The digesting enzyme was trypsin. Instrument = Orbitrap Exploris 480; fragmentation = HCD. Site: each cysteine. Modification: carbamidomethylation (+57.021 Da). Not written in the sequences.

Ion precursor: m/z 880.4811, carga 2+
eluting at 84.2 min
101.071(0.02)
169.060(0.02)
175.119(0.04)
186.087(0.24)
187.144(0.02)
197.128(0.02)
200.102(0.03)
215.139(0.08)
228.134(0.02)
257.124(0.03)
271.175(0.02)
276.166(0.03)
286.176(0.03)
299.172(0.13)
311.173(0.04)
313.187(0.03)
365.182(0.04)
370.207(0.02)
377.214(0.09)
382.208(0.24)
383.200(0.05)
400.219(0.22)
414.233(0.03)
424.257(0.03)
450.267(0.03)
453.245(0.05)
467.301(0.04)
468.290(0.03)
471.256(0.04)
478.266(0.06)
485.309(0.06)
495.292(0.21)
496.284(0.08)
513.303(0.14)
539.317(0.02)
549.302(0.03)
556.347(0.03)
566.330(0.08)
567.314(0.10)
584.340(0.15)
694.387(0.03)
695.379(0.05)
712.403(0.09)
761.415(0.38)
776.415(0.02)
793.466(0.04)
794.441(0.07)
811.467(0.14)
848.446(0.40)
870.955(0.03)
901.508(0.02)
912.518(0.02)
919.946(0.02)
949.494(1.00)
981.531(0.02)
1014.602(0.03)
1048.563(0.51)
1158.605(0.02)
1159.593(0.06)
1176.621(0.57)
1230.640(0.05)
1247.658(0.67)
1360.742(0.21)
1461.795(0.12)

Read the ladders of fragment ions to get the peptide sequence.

Since the precursor at m/z 880.4811 has charge 2+, its neutral mass is 1758.948 Da.

y series, read from the C-terminus, beginning at water plus a proton (19.018):
y1 175.119: +156.101 = R
y2 276.166: +101.047 = T
y3 377.214: +101.048 = T
y(n) 761.415: +384.201 = an unassigned stretch
y(n) 848.446: +87.031 = S
y(n) 949.494: +101.048 = T
y(n) 1048.563: +99.069 = V
y(n) 1176.621: +128.058 = Q
y(n) 1247.658: +71.037 = A
y(n) 1360.742: +113.084 = L/I
y(n) 1461.795: +101.053 = T
Delta (MH+ - last y): 298.16 = an unassigned stretch

b fragments, read from the N-terminus, starting with one proton (1.007):
b2 186.087: +185.080 = a gap that fits A + N, or G + Q (order open)
b3 299.172: +113.085 = L/I
b4 400.219: +101.047 = T
b5 513.303: +113.084 = L/I
b6 584.340: +71.037 = A
b7 712.403: +128.063 = Q
b8 811.467: +99.064 = V
b9 912.518: +101.051 = T

These singly charged ions give only part of the sequence: <gap 185.080>LTLAQVTS<gap 384.201>TTR. I and L are not distinguished.

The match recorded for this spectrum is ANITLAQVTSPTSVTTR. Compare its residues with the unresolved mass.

- AN: calculated 185.080, observed 185.080
- PTSV: calculated 384.201, observed 384.201
Its calculated mass is 1758.948 Da, and the precursor gives 1758.948.

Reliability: near certain
What each peak is:
m/z 949.494: y9+
m/z 1247.658: y12+
m/z 1176.621: y11+
m/z 1048.563: y10+
m/z 848.446: y8+
m/z 761.415: y7+
m/z 186.087: b2+
m/z 382.208: b4-H2O+
m/z 400.219: b4+
m/z 1360.742: y13+
m/z 495.292: b5-H2O+
m/z 584.340: b6+
m/z 513.303: b5+
m/z 811.467: b8+
m/z 299.172: b3+
m/z 1461.795: y14+
m/z 567.314: b6-NH3+
m/z 377.214: y3+
m/z 712.403: b7+
m/z 215.139: int(IT)
m/z 566.330: b6-H2O+
m/z 794.441: b8-NH3+
m/z 485.309: a5+
m/z 1159.593: y11-NH3+
m/z 1230.640: y12-NH3+
m/z 175.119: y1+
m/z 556.347: a6+
m/z 694.387: b7-H2O+
m/z 200.102: int(AQ)
m/z 414.233: int(TLAQ)
m/z 313.187: int(LAQ)
m/z 276.166: y2+
m/z 286.176: int(TLA)
m/z 1158.605: y11-H2O+
m/z 228.134: int(NI)
m/z 169.060: b2-NH3+
m/z 271.175: a3+
m/z 912.518: b9+
m/z 197.128: int(IT-H2O)
m/z 101.071: imm Q
m/z 981.531: b10-H2O+
m/z 187.144: int(IT-CO)